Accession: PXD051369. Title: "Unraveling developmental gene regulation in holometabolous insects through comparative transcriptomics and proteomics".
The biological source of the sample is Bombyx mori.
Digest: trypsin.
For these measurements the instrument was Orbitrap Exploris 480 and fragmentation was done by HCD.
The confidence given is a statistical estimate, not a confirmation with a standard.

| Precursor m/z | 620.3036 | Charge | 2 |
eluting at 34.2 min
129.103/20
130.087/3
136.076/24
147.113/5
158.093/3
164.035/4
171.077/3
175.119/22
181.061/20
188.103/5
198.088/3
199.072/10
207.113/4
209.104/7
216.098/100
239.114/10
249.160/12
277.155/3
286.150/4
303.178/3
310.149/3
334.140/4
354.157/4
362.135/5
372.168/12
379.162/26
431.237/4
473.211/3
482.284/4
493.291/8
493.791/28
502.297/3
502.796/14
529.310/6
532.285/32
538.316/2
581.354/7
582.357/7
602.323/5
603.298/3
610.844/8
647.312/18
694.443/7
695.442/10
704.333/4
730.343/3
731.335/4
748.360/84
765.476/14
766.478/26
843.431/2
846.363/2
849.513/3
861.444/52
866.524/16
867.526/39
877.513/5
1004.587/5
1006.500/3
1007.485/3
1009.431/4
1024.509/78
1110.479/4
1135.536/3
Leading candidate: SQYITDTQQR [secure]
Calculated monoisotopic mass: 1238.5891 Da
Precursor error: +2.8 ppm
Explained intensity: 60%
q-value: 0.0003
Protein: KETTIN (Bmkettin, Q8T103)
Taxon: Bombyx mori
Observed mass: 1238.593 Da
Order taken from the database: S1-Q2
Fragment ions:
m/z 136.076: imm(Y)
m/z 158.093: y1-NH3
m/z 175.119: y1
m/z 188.103: a2
m/z 198.088: b2-H2O
m/z 199.072: b2-NH3
m/z 216.098: b2
m/z 249.160: internal YI-CO
m/z 277.155: internal YI
m/z 286.150: y2-NH3
m/z 303.178: y2
m/z 362.135: b3-NH3
m/z 379.162: b3
m/z 431.237: y3
m/z 532.285: y4
m/z 647.312: y5
m/z 730.343: y6-H2O
m/z 731.335: y6-NH3
m/z 748.360: y6
m/z 843.431: y7-H2O
m/z 861.444: y7
m/z 1006.500: y8-H2O
m/z 1007.485: y8-NH3
m/z 1024.509: y8
m/z 1135.536: y9-NH3
Probable second peptide in the scan: YAHTAIVAHVR (2+), giving b3 372.168, y4 482.284, y5 581.354, y7 765.476, y8 866.524